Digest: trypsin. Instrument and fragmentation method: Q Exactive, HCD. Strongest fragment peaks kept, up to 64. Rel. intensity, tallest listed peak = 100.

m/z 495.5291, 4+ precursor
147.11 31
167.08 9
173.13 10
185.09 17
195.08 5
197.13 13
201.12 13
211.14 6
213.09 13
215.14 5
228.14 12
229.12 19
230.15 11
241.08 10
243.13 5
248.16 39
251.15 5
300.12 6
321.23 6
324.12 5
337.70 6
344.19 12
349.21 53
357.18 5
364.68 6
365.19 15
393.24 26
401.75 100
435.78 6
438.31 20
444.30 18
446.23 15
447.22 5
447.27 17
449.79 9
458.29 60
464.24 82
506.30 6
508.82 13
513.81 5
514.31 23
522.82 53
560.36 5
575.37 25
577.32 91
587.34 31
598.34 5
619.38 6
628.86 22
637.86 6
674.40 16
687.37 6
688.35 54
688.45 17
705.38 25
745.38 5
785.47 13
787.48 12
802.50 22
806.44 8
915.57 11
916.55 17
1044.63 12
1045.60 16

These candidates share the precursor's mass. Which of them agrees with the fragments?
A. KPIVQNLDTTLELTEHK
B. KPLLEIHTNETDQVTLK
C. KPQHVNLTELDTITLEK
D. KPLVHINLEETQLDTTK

Answer: D

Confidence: 0.99
Explained peaks: y1 = 147.11, y2 = 248.16, y3 = 349.21, y4 = 464.24, y5 = 577.32, y6 = 705.38, y7 = 806.44, b4 = 438.31, b5 = 575.37, b6 = 688.45, b7 = 802.50, b7++ = 401.75, b8 = 915.57, b8++ = 458.29, b9 = 1044.63, b9++ = 522.82, b10++ = 587.34, b11++ = 637.86, y2-H2O = 230.15, y4-H2O = 446.23, y4-NH3 = 447.22, y6-H2O = 687.37, y6-NH3 = 688.35, y6-H2O++ = 344.19, b3-H2O = 321.23, b4-NH3++ = 211.14, b7-NH3 = 785.47, b7-NH3++ = 393.24, b8-NH3++ = 449.79, b9-H2O++ = 513.81, b9-NH3++ = 514.31, b11-H2O++ = 628.86, internal-LD-CO = 201.12, internal-LE-CO = 215.14, internal-IN = 228.14, internal-LD = 229.12, internal-LE = 243.13, internal-HI = 251.15, internal-NLE = 357.18, internal-PLVH = 447.27, internal-PLVHI = 560.36, internal-PLVHIN = 674.40